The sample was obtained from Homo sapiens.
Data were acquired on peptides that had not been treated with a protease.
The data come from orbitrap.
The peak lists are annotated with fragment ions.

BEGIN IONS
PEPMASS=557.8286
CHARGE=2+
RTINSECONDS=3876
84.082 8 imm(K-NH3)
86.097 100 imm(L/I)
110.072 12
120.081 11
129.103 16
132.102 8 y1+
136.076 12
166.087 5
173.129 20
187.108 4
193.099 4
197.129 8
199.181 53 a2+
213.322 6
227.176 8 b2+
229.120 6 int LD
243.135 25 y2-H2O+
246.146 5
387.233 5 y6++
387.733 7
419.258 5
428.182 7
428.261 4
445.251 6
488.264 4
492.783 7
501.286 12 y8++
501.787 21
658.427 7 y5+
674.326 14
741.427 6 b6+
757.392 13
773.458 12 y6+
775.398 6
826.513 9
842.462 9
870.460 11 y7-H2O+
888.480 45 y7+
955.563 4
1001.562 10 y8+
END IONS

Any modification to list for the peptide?
Negative.

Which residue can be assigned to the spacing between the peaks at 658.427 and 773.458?
The observed gap, 115.031, agrees with the residue mass of aspartate (D), 115.027.

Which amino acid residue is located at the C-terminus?
L/I, that is, leucine or isoleucine.

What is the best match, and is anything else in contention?
LLDDRKLEL - 99%

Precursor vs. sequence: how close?
m/z (calc) = 557.8270; error = +2.9 ppm.

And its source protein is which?
FERM domain-containing protein 4A (FRMD4A, Q9P2Q2), residues 26 to 34.

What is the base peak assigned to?
The peak at m/z 86.097 is the ion imm(L/I), which here means the immonium ion of leucine or isoleucine.

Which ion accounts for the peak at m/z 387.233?
The m/z 387.233 peak is y6++, meaning the last 6 residues (DRKLEL), charge 2+.